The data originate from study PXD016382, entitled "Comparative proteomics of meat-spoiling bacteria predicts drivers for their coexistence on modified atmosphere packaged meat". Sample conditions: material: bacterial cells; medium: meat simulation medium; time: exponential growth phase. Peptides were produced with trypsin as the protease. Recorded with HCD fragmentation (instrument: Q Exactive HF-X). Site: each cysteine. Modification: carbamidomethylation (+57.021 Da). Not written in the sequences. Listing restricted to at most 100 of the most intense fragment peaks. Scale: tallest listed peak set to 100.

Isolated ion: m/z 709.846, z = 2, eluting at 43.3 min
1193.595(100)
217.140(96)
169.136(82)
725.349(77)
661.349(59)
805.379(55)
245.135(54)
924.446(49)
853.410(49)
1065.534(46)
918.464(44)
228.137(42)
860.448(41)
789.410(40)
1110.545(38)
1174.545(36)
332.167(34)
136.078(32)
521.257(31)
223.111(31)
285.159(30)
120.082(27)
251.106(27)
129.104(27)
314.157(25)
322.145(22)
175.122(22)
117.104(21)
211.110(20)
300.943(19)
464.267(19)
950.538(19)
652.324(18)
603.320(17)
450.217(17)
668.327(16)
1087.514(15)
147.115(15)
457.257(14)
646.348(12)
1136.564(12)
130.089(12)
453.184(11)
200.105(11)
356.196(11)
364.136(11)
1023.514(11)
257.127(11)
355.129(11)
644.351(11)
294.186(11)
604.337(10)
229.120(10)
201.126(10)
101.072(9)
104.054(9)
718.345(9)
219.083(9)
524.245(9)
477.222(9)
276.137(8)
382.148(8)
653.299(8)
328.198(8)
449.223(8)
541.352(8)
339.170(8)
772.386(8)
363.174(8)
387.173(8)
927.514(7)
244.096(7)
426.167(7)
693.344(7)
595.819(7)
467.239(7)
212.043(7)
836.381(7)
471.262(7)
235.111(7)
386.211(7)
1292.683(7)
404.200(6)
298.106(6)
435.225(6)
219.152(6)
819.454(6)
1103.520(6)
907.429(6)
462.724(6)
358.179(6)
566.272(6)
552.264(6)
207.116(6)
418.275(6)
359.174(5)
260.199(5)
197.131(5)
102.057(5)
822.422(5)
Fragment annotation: 175.122 = y1 | 450.217 = y3 | 521.257 = y4 | 668.327 = y5 | 725.349 = y6 | 363.174 = y6^2 | 853.410 = y7 | 924.446 = y8 | 462.724 = y8^2 | 1087.514 = y9 | 1174.545 = y10 | 653.299 = y11^2 | 245.135 = b2 | 332.167 = b3 | 566.272 = b5 | 457.257 = y4-CH4SO | 661.349 = y6-CH4SO | 789.410 = y7-CH4SO | 836.381 = y7-NH3 | 860.448 = y8-CH4SO | 907.429 = y8-NH3 | 1023.514 = y9-CH4SO | 1110.545 = y10-CH4SO | 314.157 = b3-H2O | 477.222 = b4-H2O | 217.140 = a2 | 257.127 = internal AQG | 276.137 = internal GFA | 322.145 = internal SYA | 364.136 = internal MSY-H2O | 382.148 = internal MSY | 404.200 = internal AQGF | 453.184 = internal MSYA | 101.072 = imm Q | 104.054 = imm M | 120.082 = imm F | 136.078 = imm Y
Shortlist:
1) IMSYAQGFAQM[+15.9949]R (uncertain)
2) LMSYAQGFAQM[+15.9949]R (uncertain)
I/L variants: identical fragment masses.
Precursor neutral mass: 1417.677 Da